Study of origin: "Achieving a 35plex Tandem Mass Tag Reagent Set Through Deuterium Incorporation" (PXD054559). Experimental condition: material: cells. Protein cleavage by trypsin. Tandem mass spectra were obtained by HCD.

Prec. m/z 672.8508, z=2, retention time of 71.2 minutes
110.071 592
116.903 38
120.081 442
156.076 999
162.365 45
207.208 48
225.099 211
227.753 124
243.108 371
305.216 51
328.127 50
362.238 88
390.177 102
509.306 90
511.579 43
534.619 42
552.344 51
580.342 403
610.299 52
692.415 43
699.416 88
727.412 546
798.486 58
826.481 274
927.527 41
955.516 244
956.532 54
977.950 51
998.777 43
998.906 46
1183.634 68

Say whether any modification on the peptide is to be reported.
Yes, it has a TMTpro tag on the N-terminus.

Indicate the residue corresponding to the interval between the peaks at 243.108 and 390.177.
The two peaks differ by 147.069; this matches phenylalanine (F), residue mass 147.068.

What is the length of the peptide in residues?
Number of residues: 9.

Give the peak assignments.
y1 +H	156.08
y2 +S	243.11
y3 +F	390.18
b1 +[TMTpro]-G	362.24
b2 +F	509.31
b3 +A	580.34
b4 +F	727.41
b5 +V	826.48
b6 +E	955.52
y2-H2O	225.10
a3	552.34
a4	699.42
a5	798.49
a6	927.53
Imm-H	110.07
Imm-F	120.08
cleaved tag	305.22

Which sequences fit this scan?
  [TMTpro]-GFAFVEFSH [firm, 99%]